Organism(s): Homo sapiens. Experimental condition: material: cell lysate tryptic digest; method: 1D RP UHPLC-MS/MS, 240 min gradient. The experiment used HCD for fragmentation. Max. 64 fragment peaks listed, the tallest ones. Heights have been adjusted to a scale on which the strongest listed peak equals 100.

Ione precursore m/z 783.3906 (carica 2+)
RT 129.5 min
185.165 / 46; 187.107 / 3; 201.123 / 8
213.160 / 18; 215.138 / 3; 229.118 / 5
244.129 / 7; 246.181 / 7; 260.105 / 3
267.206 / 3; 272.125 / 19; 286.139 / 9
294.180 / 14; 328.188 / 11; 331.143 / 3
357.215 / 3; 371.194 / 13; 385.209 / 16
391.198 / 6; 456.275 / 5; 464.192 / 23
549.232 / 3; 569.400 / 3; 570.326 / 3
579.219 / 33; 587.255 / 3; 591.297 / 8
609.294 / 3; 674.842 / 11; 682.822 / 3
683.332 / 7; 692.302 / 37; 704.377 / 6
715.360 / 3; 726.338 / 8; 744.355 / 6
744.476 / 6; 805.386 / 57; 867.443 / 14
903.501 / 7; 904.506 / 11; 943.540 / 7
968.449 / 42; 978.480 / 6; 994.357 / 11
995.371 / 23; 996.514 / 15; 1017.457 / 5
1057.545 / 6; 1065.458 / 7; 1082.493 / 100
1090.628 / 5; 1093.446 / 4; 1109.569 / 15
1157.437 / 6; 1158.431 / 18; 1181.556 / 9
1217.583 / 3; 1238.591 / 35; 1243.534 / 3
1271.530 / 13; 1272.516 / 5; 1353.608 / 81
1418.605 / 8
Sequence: VIDGVNYLIDC(cam)ER - secure
Formula: C67H108N18O23S; Matched intensity: 64%; Source protein: Creatine kinase U-type, mitochondrial (CKMT1A, P12532); Position in protein: 386-398; Residues whose order the peaks leave open: V1-I2, C11-R13
Peak identities: 185.17 [a2], 201.12 [internal-ID-CO], 213.16 [b2], 229.12 [internal-ID], 272.13 [internal-DGV], 286.14 [internal-IDG], 328.19 [b3], 357.22 [a4], 385.21 [b4], 391.20 [internal-NYL], 464.19 [y3], 579.22 [y4], 692.30 [y5], 744.36 [b7-NH3], 805.39 [y6], 968.45 [y7], 1065.46 [y8-NH3], 1082.49 [y8], 1181.56 [y9], 1238.59 [y10], 1353.61 [y11]